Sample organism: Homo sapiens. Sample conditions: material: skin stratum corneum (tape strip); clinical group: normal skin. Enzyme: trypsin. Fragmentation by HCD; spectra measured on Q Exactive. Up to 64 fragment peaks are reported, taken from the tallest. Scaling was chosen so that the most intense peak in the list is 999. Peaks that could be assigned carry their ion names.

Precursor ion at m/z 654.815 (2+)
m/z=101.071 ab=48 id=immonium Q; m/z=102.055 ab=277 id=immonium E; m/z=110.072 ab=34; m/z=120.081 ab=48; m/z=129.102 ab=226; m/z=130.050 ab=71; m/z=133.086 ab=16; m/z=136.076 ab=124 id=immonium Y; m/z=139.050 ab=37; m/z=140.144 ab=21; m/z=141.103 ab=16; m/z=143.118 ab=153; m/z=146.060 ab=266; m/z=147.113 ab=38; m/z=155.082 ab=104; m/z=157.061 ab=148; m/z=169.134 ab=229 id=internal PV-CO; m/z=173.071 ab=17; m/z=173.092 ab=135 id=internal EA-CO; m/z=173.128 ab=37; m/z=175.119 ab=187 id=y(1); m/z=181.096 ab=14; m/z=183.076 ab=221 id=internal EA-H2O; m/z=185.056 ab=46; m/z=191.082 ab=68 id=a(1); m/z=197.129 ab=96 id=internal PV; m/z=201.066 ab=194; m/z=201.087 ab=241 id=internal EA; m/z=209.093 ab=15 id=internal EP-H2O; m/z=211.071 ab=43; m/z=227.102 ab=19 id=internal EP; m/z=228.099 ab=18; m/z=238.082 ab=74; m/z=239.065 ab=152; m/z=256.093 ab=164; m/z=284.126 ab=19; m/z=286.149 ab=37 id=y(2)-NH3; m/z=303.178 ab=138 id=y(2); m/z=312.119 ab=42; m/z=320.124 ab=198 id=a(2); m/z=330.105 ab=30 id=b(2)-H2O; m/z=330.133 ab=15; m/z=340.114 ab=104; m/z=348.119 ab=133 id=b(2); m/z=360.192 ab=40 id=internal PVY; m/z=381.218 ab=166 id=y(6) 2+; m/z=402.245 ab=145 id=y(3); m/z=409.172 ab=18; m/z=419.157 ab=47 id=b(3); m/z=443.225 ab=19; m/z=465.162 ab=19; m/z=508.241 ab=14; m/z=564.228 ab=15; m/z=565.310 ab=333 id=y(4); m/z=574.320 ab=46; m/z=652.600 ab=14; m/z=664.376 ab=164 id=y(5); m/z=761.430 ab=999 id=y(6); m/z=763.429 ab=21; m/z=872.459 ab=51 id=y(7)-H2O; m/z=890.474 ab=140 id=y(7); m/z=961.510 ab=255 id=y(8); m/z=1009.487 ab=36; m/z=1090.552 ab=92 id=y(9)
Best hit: W(+31.99)EAEPVYVQR
Assignment confidence: fairly high, 90%
Runners-up: none
Molecular formula: C59H85N15O19; Theoretical neutral mass: 1307.6146 Da; Backbone bonds with an ion: 9 of 9; Protein: Zinc-alpha-2-glycoprotein (AZGP1, P25311); Location: 168-177; Organism: Homo sapiens; Neutral mass: 1307.615 Da; Order not shown by the fragments: none